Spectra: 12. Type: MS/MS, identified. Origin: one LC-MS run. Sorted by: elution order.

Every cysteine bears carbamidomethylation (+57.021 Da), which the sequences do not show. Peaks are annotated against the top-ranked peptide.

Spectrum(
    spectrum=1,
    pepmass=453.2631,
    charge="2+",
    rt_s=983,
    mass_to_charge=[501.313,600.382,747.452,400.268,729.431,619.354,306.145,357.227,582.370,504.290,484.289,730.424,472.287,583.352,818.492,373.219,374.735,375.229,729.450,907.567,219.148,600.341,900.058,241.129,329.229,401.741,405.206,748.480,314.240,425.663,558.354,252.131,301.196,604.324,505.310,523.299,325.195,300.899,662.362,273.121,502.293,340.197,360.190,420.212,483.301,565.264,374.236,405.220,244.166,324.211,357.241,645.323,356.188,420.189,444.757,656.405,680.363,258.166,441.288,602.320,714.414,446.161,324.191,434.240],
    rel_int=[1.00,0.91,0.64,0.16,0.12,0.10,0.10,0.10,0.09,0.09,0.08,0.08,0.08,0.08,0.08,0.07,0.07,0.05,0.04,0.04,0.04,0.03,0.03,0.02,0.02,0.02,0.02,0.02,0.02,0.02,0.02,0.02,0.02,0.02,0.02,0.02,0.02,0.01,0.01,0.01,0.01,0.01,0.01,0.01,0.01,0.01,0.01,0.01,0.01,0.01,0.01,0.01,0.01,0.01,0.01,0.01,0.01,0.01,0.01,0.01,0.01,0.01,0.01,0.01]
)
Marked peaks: 244.166: y2; 400.268: y3; 501.313: y4; 600.382: y5; 747.452: y6; 818.492: y7; 306.145: b3; 662.362: b6; 483.301: y4-H2O; 484.289: y4-NH3; 582.370: y5-H2O; 583.352: y5-NH3; 729.450: y6-H2O; 730.424: y6-NH3; 357.227: internal-VTR; 504.290: internal-FVTR
Match: SAFVTRPK
Confidence in the match: 0.99

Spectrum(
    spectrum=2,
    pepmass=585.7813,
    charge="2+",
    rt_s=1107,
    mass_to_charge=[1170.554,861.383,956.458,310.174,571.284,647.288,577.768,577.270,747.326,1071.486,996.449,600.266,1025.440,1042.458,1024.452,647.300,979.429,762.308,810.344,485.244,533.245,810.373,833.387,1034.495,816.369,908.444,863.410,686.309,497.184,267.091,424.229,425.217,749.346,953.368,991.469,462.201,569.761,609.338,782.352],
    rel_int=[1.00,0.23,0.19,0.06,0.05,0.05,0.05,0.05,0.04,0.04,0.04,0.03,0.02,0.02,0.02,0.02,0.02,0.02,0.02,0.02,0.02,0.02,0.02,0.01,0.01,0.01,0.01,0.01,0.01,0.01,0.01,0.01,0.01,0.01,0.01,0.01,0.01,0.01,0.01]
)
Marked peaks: 310.174: y2; 571.284: y4; 686.309: y5; 956.458: y7; 1071.486: y8; 485.244: b4; 600.266: b5; 747.326: b6; 861.383: b7; 1024.452: b8; 833.387: a7; 996.449: a8; 577.270: precursor-NH3++; 1170.554: precursor; 533.245: internal-NRDF; 577.768: precursor-NH3++ M+1
Match: VDNRDFNYK
Confidence in the match: 0.99

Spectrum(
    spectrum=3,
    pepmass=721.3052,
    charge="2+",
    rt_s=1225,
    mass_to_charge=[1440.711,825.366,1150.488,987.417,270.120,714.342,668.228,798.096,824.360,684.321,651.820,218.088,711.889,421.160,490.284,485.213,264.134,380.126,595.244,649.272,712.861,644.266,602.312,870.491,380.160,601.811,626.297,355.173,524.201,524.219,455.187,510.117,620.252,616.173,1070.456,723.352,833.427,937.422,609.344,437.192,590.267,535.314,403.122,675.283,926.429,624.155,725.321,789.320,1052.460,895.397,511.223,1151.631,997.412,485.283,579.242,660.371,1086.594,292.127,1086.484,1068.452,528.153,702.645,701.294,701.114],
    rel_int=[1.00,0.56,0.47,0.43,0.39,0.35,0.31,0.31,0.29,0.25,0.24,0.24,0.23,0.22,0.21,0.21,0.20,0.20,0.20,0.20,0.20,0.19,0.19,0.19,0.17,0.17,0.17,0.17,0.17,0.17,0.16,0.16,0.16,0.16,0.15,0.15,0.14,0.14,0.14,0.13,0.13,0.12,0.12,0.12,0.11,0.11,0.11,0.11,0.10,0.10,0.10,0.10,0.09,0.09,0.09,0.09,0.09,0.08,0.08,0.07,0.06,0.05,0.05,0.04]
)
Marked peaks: 524.219: y4; 595.244: y5; 824.360: y7; 987.417: y8; 1150.488: y9; 292.127: b2; 455.187: b3; 485.213: y8-H2O++; 1086.484: y9-CH4SO; 701.294: b5-H2O; 264.134: a2
Match: YQYYTQADM(ox)SR
Confidence in the match: 0.99

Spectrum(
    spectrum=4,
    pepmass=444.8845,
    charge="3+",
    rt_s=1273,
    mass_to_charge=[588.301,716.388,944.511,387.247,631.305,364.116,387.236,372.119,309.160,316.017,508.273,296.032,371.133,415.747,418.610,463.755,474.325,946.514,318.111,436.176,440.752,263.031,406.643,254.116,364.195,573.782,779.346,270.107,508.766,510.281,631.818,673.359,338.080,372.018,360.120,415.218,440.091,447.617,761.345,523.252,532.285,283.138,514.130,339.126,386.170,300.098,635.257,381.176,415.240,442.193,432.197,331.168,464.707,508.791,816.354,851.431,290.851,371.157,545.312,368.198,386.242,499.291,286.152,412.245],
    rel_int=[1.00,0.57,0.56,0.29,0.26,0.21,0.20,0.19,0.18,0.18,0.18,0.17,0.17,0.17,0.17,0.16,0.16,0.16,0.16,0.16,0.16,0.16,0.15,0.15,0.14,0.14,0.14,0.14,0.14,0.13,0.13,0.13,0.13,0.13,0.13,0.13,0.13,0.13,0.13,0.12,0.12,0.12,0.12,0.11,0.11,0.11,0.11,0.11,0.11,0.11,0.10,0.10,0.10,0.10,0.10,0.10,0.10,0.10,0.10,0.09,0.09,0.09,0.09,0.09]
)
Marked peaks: 386.242: y4; 588.301: y6; 716.388: y7; 415.240: y8++; 944.511: y9; 508.273: y10++; 631.305: y12++; 318.111: b3; 463.755: y9-H2O++; 300.098: b3-H2O; 371.133: b4-H2O; 371.157: internal-DSPA
Match: ADMADLKDSPAAK
Confidence in the match: 0.99

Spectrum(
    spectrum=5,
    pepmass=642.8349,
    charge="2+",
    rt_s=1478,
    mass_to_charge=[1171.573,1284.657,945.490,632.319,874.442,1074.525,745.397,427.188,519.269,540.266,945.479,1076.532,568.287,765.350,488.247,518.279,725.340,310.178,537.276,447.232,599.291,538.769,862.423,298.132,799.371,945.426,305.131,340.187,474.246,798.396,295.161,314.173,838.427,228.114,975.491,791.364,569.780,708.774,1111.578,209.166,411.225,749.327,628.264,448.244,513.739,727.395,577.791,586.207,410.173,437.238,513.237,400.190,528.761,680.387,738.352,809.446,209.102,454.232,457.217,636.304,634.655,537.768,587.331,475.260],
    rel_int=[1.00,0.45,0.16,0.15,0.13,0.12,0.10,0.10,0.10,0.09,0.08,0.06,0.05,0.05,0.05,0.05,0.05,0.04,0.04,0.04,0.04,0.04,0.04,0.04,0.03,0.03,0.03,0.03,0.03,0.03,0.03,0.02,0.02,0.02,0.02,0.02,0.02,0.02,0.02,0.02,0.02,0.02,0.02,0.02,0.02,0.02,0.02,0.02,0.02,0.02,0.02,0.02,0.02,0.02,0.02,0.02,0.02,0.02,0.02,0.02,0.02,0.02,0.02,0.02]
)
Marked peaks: 310.178: y2; 447.232: y3; 518.279: y4; 632.319: y5; 745.397: y6; 874.442: y7; 945.479: y8; 1074.525: y9; 537.768: y9++; 1171.573: y10; 340.187: b3; 411.225: b4; 540.266: b5; 838.427: b8; 975.491: b9; 488.247: b9++; 569.780: b10++; 528.761: y9-H2O++; 1284.657: precursor; 209.102: internal-AH; 314.173: internal-AEL
Match: LPEAELNAHYK
Confidence in the match: 0.99

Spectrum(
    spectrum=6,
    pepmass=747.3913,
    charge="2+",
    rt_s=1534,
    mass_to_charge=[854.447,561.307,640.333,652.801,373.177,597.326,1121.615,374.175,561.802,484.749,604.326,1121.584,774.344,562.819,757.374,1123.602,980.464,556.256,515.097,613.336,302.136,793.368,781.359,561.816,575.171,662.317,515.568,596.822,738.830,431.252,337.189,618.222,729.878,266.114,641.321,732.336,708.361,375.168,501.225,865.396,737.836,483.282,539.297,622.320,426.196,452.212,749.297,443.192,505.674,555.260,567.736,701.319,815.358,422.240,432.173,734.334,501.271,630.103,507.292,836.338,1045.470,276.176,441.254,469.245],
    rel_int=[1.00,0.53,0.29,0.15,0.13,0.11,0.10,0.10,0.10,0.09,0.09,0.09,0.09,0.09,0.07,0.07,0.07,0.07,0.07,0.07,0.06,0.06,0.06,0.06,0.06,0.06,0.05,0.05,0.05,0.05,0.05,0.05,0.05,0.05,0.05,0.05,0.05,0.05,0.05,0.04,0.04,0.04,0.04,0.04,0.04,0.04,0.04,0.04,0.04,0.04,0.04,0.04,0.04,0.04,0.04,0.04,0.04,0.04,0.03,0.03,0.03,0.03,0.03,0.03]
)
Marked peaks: 501.271: y5; 854.447: y9; 1121.615: y12; 561.307: y12++; 596.822: y13++; 302.136: b3; 373.177: b4; 640.333: b7; 452.212: b5-H2O; 622.320: b7-H2O; 507.292: internal-PGIPAA
Match: TAEAPGIPAANAPASR
Confidence in the match: 0.90

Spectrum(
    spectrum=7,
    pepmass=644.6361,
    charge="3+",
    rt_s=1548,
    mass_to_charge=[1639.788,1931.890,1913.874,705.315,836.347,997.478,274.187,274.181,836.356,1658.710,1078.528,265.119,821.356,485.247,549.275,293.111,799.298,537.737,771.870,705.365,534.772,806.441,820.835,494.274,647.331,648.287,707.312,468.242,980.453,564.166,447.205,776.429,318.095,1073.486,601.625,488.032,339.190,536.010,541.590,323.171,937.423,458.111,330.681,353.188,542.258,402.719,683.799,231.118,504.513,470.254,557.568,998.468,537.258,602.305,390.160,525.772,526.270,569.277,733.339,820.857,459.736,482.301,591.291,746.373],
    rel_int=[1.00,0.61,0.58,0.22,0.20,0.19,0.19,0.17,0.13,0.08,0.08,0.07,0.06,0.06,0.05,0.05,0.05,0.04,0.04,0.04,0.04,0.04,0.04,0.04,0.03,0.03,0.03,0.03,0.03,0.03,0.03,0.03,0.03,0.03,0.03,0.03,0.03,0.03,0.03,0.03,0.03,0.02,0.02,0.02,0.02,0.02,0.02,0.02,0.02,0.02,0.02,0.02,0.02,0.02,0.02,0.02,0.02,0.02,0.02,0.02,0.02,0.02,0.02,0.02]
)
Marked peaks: 274.187: y2; 648.287: y6; 705.315: y7; 836.356: y8; 771.870: y14++; 1639.788: y15; 601.625: y16+++; 293.111: b2; 390.160: b3; 997.478: b8; 1658.710: b15; 980.453: b8-NH3; 1078.528: b9-H2O; 820.857: b15-H2O++; 821.356: b15-NH3++; 265.119: a2; 1931.890: precursor; 318.095: internal-SDD; 494.274: internal-KLDH; 705.365: internal-PNKLDH
Match: EYPNKLDHVMGGSDDVR
Confidence in the match: 0.90

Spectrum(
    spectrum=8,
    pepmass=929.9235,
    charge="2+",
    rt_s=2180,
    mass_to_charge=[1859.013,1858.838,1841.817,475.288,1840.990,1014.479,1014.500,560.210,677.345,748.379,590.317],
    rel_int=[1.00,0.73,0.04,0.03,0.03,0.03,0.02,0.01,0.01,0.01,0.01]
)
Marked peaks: 475.288: y5; 590.317: y6; 677.345: y7; 748.379: y8; 1014.479: y10; 560.210: b5; 1858.838: precursor
Match: NCLGDWVHEASDGAISK
Confidence in the match: 0.90

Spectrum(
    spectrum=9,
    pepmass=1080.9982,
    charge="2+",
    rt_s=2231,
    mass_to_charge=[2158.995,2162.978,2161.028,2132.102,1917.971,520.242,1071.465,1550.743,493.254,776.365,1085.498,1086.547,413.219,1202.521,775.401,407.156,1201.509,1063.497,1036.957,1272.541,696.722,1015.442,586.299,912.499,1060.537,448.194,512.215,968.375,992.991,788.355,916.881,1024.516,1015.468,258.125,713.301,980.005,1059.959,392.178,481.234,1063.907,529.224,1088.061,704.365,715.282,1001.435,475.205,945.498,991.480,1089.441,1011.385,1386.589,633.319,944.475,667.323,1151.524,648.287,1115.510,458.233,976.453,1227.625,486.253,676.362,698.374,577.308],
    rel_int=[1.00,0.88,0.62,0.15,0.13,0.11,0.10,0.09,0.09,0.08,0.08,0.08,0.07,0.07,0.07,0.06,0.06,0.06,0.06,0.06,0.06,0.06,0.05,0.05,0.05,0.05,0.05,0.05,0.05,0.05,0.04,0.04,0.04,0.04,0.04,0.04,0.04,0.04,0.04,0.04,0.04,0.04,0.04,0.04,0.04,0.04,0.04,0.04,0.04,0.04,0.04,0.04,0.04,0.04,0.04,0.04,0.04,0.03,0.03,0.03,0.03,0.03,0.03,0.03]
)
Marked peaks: 1001.435: y8; 1201.509: y10; 1272.541: y11; 1386.589: y12; 407.156: b4; 520.242: b5; 633.319: b6; 704.365: b7; 775.401: b8; 676.362: a7; 1202.521: y10 M+1
Match: GADYLIAANAEAGDYNVYDR
Confidence in the match: 0.90

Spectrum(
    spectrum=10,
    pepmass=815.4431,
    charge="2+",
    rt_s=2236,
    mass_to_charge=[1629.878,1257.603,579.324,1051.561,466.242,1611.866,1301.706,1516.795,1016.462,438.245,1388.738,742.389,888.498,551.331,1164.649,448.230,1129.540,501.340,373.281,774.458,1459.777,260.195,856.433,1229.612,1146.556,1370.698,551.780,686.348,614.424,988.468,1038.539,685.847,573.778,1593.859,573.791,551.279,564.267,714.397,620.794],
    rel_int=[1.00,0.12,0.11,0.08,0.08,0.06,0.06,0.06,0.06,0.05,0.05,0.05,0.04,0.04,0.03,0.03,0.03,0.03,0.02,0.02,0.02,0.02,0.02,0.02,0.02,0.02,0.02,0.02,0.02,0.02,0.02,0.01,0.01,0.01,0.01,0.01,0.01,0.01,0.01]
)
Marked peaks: 260.195: y2; 373.281: y3; 501.340: y4; 614.424: y5; 774.458: y6; 888.498: y7; 1051.561: y8; 1164.649: y9; 1301.706: y10; 1388.738: y11; 1459.777: y12; 1516.795: y13; 466.242: b5; 579.324: b6; 742.389: b7; 856.433: b8; 1016.462: b9; 1129.540: b10; 1257.603: b11; 1370.698: b12; 685.847: b12++; 448.230: b5-H2O; 620.794: b11-NH3++; 438.245: a5; 551.331: a6; 714.397: a7; 988.468: a9; 1229.612: a11; 1629.878: precursor; 686.348: b12++ M+1
Match: IGASHLYNCLQLLK
Confidence in the match: 0.99

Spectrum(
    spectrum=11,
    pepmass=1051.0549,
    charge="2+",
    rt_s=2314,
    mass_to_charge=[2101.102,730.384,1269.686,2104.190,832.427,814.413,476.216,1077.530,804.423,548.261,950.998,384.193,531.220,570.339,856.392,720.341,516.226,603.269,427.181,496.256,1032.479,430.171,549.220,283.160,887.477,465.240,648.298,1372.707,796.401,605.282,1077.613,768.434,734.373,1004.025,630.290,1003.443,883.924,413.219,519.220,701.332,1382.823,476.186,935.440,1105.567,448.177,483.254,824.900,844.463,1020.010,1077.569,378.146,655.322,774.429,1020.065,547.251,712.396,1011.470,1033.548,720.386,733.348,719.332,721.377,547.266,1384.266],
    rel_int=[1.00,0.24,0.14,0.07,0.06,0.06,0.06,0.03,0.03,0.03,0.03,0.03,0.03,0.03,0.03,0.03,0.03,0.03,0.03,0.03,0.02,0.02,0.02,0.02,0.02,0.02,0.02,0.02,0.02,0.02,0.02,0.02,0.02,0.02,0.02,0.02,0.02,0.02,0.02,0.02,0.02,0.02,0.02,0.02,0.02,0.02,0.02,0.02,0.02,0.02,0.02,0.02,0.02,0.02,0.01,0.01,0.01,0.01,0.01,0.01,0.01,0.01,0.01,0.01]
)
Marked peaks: 730.384: y6; 1269.686: y11; 950.998: y18++; 476.216: b5; 547.251: b6; 648.298: b7; 719.332: b8; 832.427: b9; 483.254: b6-CH4SO; 630.290: b7-H2O; 701.332: b8-H2O; 814.413: b9-H2O; 804.423: a9; 2101.102: precursor
Match: VTGAM(ox)ATALPTIDIPHTTFK
Confidence in the match: 0.90

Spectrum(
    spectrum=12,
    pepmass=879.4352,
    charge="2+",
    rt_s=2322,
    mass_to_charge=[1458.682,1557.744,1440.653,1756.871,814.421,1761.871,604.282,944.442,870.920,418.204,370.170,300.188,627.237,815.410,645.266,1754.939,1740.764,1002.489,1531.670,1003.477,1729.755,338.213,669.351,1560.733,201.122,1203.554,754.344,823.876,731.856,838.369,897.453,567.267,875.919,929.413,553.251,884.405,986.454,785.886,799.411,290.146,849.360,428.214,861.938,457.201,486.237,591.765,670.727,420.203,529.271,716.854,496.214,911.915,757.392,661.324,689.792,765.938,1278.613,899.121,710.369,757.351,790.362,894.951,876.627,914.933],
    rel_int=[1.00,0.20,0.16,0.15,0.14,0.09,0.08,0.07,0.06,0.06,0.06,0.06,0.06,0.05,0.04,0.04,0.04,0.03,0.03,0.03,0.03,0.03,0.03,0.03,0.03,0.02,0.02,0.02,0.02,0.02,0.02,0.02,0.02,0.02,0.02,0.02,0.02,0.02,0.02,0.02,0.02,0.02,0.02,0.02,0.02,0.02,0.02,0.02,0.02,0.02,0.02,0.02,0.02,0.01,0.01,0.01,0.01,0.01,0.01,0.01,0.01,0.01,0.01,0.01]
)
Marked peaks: 290.146: y2; 418.204: y3; 604.282: y4; 814.421: y6; 1002.489: y8; 1203.554: y10; 1458.682: y13; 1557.744: y14; 201.122: b2; 300.188: b3; 669.351: b7; 944.442: b10; 1440.653: y13-H2O; 870.920: precursor-NH3++; 370.170: internal-PSAN; 457.201: internal-PSANS
Match: SIVPSANSGMPLWQDR
Confidence in the match: 0.99

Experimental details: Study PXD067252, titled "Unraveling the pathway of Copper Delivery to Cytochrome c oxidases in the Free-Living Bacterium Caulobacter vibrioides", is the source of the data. The sample material stems from Caulobacter vibrioides NA1000. Sample conditions: strain: NA1000; material: whole cells. Digestion was done with trypsin. Tandem mass spectra were obtained on timsTOF Pro.